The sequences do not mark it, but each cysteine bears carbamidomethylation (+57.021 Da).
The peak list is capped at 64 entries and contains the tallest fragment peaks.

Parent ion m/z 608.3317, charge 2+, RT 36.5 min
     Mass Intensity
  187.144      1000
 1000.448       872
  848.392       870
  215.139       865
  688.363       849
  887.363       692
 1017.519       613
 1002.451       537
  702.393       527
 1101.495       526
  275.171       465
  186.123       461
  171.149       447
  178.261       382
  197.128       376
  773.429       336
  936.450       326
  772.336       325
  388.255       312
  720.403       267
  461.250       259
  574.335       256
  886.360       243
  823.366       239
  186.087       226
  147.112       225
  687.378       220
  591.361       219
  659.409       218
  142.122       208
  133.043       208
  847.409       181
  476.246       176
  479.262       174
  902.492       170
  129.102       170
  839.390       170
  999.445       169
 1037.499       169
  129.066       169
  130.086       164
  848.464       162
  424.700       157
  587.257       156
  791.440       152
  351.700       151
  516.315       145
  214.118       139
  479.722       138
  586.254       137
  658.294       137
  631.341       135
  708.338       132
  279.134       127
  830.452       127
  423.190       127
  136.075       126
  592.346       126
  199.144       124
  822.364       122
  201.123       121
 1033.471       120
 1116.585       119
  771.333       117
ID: VVDNEGTLQLK
Confidence in the match: 0.90
Protein: WD repeat-containing protein 13 (WDR13, A0A096MSK4); Residues: 465-475; Residues the ladder does not order: N4-E5, G6-L8, Q9-L10
Fragment annotation: 1017.519 is y9 | 171.149 is a2 | 388.255 is y3 | 147.112 is y1 | 659.409 is y6 | 902.492 is y8 | 129.102 is y1-H2O | 130.086 is y1-NH3 | 199.144 is b2 | 1116.585 is y10

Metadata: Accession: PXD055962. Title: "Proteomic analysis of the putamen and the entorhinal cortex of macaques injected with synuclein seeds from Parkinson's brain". Sample details: organism: Papio (baboon). Digestion protease: trypsin. The measurements used Orbitrap Fusion Lumos as the mass spectrometer and HCD for fragmentation.